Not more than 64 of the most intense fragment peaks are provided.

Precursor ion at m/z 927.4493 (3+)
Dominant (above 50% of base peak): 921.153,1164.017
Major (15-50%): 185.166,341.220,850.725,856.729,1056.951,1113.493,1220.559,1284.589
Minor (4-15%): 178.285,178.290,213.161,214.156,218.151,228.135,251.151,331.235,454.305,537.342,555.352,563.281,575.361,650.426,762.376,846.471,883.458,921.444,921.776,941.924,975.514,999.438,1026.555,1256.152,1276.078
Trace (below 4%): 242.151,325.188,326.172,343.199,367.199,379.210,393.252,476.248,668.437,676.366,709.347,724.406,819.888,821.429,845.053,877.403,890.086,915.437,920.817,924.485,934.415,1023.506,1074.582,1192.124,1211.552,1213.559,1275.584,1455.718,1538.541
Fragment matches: 218.151 is y(2) +AK, 331.235 is y(3) +L, 575.361 is y(5) +ML, 821.429 is y(7) +MD, 1023.506 is y(9) +AM, 762.376 is y(13) 2+, 819.888 is y(14) 2+ +D, 877.403 is y(15) 2+ +D, 941.924 is y(16) 2+ +E, 999.438 is y(17) 2+ +D, 1056.951 is y(18) 2+ +D, 1113.493 is y(19) 2+ +I, 1164.017 is y(20) 2+ +T, 1220.559 is y(21) 2+ +L, 1284.589 is y(22) 2+ +Q, 856.729 is y(22) 3+, 213.161 is b(2) +LV, 341.220 is b(3) +Q, 454.305 is b(4) +L, 555.352 is b(5) +T, 668.437 is b(6) +I, 1211.552 is y(21)-H2O 2+, 1275.584 is y(22)-H2O 2+, 1276.078 is y(22)-NH3 2+, 537.342 is b(5)-H2O, 650.426 is b(6)-H2O, 185.166 is a(2), 921.444 is precursor-H2O 3+, 921.776 is precursor-NH3 3+, 214.156 is internal QL-CO, 228.135 is internal VQ, 242.151 is internal QL, 325.188 is internal QLT-H2O, 343.199 is internal QLT
Rank 1: LVQLTIDDEDDQRTDAMMDMLLAK (confidence 99%)
PTMs: none | Chemical formula: C115H194N30O43S3 | Precursor error: +6.6 ppm | Intensity explained: 66% | Backbone bonds with an ion: 15 of 23 | From protein: DNA topoisomerase 4 subunit B (parE, P20083) | Position in protein: 586-609

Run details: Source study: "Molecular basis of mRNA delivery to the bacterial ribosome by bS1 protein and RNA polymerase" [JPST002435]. The sample derives from Escherichia coli. Recorded for this sample: fraction: peptide SEC fraction 7. The proteins had been digested by trypsin. MS/MS on Orbitrap Fusion Lumos, fragmentation by HCD.